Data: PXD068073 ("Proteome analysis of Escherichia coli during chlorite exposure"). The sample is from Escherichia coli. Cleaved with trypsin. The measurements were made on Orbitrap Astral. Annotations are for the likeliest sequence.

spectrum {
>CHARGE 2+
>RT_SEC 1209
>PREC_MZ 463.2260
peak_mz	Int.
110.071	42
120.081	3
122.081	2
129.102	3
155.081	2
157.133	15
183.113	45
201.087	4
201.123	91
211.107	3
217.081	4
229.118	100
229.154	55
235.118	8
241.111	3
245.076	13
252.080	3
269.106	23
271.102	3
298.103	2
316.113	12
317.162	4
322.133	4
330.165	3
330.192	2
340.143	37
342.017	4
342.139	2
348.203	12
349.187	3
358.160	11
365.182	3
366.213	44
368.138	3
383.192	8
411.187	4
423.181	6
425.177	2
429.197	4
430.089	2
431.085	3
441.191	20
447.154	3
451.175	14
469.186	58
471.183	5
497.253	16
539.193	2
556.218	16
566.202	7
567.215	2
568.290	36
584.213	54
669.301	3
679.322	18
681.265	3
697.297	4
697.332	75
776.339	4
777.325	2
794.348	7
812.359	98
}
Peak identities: 229.15 [y(2) +PL] | 366.21 [y(3) +H] | 497.25 [y(4) +M] | 568.29 [y(5) +A] | 697.33 [y(6) +E] | 812.36 [y(7) +D] | 229.12 [b(2) +LD] | 358.16 [b(3) +E] | 429.20 [b(4) +A] | 697.30 [b(6) +MH] | 794.35 [b(7) +P] | 348.20 [y(3)-H2O] | 679.32 [y(6)-H2O] | 211.11 [b(2)-H2O] | 411.19 [b(4)-H2O] | 340.14 [b(6)-H2O^2+] | 776.34 [b(7)-H2O] | 201.12 [a(2)] | 330.17 [a(3)] | 669.30 [a(6)] | 201.09 [internal EA] | 217.08 [internal DE-CO] | 235.12 [internal HP] | 241.11 [internal MH-CO] | 245.08 [internal DE] | 269.11 [internal MH] | 298.10 [internal DEA-H2O] | 316.11 [internal DEA] | 447.15 [internal DEAM] | 469.19 [internal EAMH] | 110.07 [Imm-H]
Match: LDEAMHPL (very high)
PTMs: none; Error: -0.1 ppm; Bonds covered: 7 of 7; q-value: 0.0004; Taxon: Escherichia coli; Neutral mass: 924.437 Da; Specificity: one end was not made by the enzyme; Order taken from the database: none